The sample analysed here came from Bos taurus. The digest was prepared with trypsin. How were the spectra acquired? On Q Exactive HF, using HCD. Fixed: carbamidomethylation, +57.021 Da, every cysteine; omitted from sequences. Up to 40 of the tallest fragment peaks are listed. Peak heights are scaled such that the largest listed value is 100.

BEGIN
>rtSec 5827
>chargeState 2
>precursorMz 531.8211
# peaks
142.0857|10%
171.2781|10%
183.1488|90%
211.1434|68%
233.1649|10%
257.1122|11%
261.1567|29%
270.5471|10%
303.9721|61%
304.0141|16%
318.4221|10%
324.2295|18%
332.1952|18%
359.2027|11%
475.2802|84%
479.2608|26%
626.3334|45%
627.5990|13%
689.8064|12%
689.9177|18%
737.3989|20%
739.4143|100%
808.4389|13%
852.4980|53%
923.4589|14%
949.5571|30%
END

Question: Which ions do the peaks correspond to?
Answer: 183.1488 [a2], 211.1434 [b2], 261.1567 [y2], 324.2295 [b3], 332.1952 [y3], 475.2802 [y8²⁺], 479.2608 [y4], 626.3334 [y5], 739.4143 [y6], 852.4980 [y7], 949.5571 [y8]

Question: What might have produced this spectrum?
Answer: IPILFFANK
Certainty: confident, 99%

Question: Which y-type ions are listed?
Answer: y2, y3, y4, y5, y6, y7 and y8.